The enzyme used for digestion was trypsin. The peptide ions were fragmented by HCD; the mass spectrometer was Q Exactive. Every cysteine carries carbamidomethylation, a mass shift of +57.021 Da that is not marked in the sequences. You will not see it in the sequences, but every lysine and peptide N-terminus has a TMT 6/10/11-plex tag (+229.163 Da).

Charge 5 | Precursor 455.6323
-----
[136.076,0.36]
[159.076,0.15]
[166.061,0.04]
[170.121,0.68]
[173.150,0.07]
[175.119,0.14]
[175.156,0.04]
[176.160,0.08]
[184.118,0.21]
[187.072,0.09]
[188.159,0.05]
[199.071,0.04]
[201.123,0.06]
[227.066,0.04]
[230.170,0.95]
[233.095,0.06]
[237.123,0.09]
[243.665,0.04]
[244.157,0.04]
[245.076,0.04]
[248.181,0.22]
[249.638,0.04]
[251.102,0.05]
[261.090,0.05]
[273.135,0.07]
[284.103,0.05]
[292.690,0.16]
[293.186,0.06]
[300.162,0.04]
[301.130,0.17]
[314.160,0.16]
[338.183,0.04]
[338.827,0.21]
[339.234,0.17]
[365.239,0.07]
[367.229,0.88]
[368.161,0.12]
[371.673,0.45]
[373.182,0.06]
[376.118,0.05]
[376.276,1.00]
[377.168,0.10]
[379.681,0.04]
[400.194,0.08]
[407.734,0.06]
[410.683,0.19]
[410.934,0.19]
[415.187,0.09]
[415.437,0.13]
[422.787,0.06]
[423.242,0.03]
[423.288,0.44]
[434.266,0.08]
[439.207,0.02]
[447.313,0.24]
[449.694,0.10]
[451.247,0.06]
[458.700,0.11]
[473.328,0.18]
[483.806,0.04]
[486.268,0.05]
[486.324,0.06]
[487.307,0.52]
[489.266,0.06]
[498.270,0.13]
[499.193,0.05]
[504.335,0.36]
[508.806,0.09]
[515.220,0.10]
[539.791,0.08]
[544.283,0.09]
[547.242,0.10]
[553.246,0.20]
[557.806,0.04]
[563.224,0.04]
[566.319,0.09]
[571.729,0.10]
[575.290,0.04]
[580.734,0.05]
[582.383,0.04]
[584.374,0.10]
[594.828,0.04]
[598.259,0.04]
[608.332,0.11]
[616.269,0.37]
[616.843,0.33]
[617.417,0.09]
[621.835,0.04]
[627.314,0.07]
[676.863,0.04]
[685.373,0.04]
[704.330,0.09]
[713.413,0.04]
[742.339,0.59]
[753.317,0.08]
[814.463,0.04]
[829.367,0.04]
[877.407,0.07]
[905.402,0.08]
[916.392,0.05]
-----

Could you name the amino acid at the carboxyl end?
Lysine, symbol K.

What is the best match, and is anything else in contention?
  HMEDYHTDRQDIQK	very high

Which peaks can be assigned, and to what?
376.276 [y1]; 504.335 [y2]; 617.417 [y3]; 508.806 [y6++]; 566.319 [y7++]; 616.843 [y8++]; 685.373 [y9++]; 367.229 [b1]; 184.118 [b1++]; 498.270 [b2]; 249.638 [b2++]; 627.314 [b3]; 314.160 [b3++]; 742.339 [b4]; 371.673 [b4++]; 905.402 [b5]; 829.367 [b11++]; 553.246 [b11+++]; 486.324 [y2-H2O]; 487.307 [y2-NH3]; 244.157 [y2-NH3++]; 557.806 [y7-NH3++]; 608.332 [y8-NH3++]; 676.863 [y9-NH3++]; 339.234 [a1]; 877.407 [a5]; 227.066 [internal-ED-H2O]; 233.095 [internal-ME-CO]; 245.076 [internal-ED]; 261.090 [internal-ME]; 273.135 [internal-YH-CO]; 301.130 [internal-YH]; 373.182 [internal-TDR]; 376.118 [internal-MED]; 400.194 [internal-DRQ]; 515.220 [internal-DRQD]; 136.076 [Imm-Y]; 230.170 [intact tag]

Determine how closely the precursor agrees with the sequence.
Expected m/z 455.6326; deviation -0.6 ppm.